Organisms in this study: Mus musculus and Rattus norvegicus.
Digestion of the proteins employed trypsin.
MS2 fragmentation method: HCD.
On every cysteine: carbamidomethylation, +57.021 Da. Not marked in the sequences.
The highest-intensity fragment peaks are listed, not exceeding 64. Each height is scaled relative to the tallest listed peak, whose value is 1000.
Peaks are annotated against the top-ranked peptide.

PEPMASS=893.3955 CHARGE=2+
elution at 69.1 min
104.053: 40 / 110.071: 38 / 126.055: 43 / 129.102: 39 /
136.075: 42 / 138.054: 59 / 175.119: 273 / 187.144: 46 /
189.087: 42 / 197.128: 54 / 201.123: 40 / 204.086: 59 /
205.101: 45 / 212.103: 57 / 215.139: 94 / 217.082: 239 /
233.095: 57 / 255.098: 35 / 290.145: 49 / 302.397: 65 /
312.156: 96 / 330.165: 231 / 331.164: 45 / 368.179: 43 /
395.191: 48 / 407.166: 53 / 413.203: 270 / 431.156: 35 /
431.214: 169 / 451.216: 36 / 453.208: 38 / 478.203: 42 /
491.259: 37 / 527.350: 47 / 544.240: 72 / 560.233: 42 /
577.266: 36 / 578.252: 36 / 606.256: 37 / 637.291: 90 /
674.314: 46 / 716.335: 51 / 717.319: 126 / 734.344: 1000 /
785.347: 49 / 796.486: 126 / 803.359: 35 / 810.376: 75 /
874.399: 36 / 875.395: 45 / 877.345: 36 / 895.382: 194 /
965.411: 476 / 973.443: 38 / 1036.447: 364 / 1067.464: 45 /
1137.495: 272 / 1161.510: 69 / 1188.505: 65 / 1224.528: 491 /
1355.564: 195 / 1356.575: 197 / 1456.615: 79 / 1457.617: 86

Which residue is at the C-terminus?
Arginine, written R.

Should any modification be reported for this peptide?
No modification to report.

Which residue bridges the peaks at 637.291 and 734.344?
Between the peaks lies a gap of 97.053, matching proline (P), for which the residue mass is 97.053.

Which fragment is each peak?
175.119 is y1 +R, 290.145 is y2 +D, 453.208 is y3 +Y, 637.291 is y5 +PS, 734.344 is y6 +P, 965.411 is y8 +AC, 1036.447 is y9 +A, 1137.495 is y10 +T, 1224.528 is y11 +S, 1355.564 is y12 +M, 1456.615 is y13 +T, 785.347 is y14++ +L, 217.082 is b2 +TD, 330.165 is b3 +L, 431.214 is b4 +T, 716.335 is y6-H2O, 717.319 is y6-NH3, 877.345 is y7-NH3, 312.156 is b3-H2O, 413.203 is b4-H2O, 544.240 is b5-H2O, 803.359 is b8-H2O, 874.399 is b9-H2O, 189.087 is a2, 187.144 is int LT-CO, 197.128 is int LT-H2O, 205.101 is int TM-CO, 215.139 is int LT, 233.095 is int TM, 331.164 is int STAA, 560.233 is int PPSYD, 104.053 is M immonium, 136.075 is Y immonium, 1356.575 is y12 M+1, 1457.617 is y13 M+1

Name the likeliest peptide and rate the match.
* TDLTMSTAACPPSYDR	almost certain, 99%